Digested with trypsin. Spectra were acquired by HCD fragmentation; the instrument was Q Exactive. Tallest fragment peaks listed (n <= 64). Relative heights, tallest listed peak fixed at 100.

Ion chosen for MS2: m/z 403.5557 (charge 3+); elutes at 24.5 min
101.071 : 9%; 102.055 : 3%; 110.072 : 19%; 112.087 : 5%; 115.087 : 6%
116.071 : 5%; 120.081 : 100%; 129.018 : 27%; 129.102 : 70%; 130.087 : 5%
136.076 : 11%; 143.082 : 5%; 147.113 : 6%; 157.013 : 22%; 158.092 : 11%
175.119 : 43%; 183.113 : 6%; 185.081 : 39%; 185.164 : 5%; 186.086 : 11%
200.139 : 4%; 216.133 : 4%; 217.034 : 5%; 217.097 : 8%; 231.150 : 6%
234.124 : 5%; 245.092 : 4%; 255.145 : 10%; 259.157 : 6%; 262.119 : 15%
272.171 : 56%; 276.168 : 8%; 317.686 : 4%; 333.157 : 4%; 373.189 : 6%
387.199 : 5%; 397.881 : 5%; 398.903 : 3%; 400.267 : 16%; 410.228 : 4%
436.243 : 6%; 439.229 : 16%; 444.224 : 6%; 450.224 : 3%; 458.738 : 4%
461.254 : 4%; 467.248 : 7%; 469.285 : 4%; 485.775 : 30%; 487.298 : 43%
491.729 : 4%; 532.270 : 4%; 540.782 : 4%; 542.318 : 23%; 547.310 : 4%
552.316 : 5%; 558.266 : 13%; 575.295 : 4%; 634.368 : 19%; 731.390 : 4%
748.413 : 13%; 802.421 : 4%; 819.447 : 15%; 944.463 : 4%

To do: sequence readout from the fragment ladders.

Neutral precursor mass: 1207.645 Da, from m/z 403.5557 at charge 3+.

The y series goes from the C-terminus, and its starting value is water plus a proton (19.018):
y1 175.119: +156.101 = R
y2 272.171: +97.052 = P
y3 400.267: +128.096 = K
y4 487.298: +87.031 = S
y5 634.368: +147.070 = F
y6 748.413: +114.045 = N
y7 819.447: +71.034 = A
What remains between the final y ion and the whole peptide (MH+)? 389.21 = residues not identified by this step

b series | from N-terminus | start H+ (1.007):
b2 276.168: +275.161 = a gap consistent with F + K
b4 461.254: +185.086 = a gap consistent with A + N, or G + Q
b5 575.295: +114.041 = N

Given the precursor mass, the b ion at 276.168 and the y ion at 819.447 break bonds that are 114.04 apart: N

The steps fix [275.161 Da]NANFSKPR, where a mass stands for residues that they leave open.

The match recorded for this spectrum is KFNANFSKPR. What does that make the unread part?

- KF: calculated 275.163, observed 275.161
Whole peptide: calculated 1207.646 Da, measured 1207.645.

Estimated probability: 99%
Peak assignments: {"y1": 175.12, "y2": 272.17, "y3": 400.27, "y4": 487.30, "y5": 634.37, "y5++": 317.69, "y6": 748.41, "y7": 819.45, "y7++": 410.23, "y8++": 467.25, "y9++": 540.78, "b2": 276.17, "b4": 461.25, "b5": 575.30, "y1-NH3": 158.09, "y2-NH3": 255.15, "y4-H2O": 469.29, "y6-NH3": 731.39, "y7-NH3": 802.42, "y8-NH3++": 458.74, "y9-NH3++": 532.27, "b3-NH3": 373.19, "b4-NH3": 444.22, "b5-NH3": 558.27, "prec-NH3+++": 397.88, "internal NA": 186.09, "internal SK": 216.13, "internal FN-CO": 234.12, "internal FN": 262.12, "internal FNA": 333.16, "Imm-R-NH3": 112.09, "Imm-F": 120.08}